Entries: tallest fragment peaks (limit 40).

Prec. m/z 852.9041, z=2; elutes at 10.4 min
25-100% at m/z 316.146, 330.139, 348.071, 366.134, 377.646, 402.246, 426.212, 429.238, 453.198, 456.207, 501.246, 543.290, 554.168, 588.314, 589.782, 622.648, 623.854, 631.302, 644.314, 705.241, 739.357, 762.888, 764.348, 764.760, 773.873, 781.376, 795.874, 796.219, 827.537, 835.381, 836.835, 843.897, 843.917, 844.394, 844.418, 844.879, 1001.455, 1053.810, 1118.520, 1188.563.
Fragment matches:
316.146 b3+
429.238 b4+
843.897 parent-H2O++
844.394 parent-NH3++
1118.520 y12+
1188.563 b13+
What it could be: {"ISDLSANSGGSAKGTENP": "60%"}

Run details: The biological source of the sample is Mus musculus. Recorded for this sample: material: kidney; extract: endogenous peptide extract. Enzyme: none (no digestion step). MS/MS acquired on timsTOF HT.